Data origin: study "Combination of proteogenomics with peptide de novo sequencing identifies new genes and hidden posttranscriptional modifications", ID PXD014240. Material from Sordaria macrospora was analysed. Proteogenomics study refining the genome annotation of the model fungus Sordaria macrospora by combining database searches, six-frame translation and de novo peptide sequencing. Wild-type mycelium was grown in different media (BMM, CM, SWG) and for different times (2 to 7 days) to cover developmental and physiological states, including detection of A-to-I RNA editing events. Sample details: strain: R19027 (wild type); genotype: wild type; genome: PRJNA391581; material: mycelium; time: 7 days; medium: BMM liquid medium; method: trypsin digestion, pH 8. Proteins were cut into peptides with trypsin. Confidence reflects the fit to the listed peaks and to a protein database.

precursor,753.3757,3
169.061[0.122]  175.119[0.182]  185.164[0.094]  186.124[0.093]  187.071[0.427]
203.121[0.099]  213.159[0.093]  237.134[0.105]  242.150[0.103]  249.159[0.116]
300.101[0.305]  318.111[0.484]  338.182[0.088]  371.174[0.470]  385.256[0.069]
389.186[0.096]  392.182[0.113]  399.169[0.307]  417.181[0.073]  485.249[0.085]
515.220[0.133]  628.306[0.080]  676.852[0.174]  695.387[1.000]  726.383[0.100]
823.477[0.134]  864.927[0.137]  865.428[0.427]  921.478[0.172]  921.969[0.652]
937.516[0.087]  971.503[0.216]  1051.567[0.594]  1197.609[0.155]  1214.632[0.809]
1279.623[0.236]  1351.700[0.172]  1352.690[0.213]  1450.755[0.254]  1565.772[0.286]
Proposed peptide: EGMVLYDVHYNNKPLFYR [0.99]
PTMs: none; Elemental formula: C105H152N26O28S; Calculated monoisotopic mass: 2257.0990 Da; Intensity explained: 68%; Bonds covered: 15 of 17; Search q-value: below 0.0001; Protein: Amine oxidase (SMACR_08598, A0A8S8ZVK4); Precursor neutral mass: 2257.105 Da; Order taken from the database: E1-G2, P14-L15
Matched peaks: 695.39 y5+ | 1214.63 y9+ | 1051.57 y8+ | 318.11 b3+ | 187.07 b2+ | 399.17 b4-H2O+ | 300.10 b3-H2O+ | 1565.77 y12+ | 1450.76 y11+ | 175.12 y1+ | 921.48 y14++ | 1351.70 y10+ | 1197.61 y9-NH3+ | 864.93 y13++ | 823.48 y6+ | 515.22 internal YDVH | 169.06 b2-H2O+ | 392.18 internal LYD | 237.13 internal VH | 389.19 a4+ | 185.16 internal VL-CO | 213.16 internal VL | 338.18 y2+ | 937.52 y7+ | 485.25 y3+ | 417.18 b4+